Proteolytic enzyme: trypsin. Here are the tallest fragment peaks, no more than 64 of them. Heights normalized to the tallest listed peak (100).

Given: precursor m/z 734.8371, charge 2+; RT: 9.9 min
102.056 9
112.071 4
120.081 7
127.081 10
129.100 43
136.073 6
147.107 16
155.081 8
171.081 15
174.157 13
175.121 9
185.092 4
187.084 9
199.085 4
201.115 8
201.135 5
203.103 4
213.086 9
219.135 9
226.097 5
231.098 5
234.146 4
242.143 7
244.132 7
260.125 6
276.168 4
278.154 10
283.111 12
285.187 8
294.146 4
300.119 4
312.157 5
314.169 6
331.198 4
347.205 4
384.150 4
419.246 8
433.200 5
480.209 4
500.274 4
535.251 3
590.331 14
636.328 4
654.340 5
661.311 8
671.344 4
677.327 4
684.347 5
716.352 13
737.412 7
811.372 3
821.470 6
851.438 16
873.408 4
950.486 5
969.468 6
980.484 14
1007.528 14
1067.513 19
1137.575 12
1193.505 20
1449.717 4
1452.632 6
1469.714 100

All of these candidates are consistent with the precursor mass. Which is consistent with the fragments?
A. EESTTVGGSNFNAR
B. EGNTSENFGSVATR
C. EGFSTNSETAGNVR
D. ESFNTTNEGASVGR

B; EGNTSENFGSVATR.

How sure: 0.99
Matched peaks:
mz,ion
102.06,a1
120.08,Imm-F
175.12,y1
244.13,int(GSV)
276.17,y2
347.21,y3
384.15,b4-H2O
590.33,y6
661.31,y13-H2O 2+
851.44,y8
980.48,y9
1067.51,y10
1193.51,b12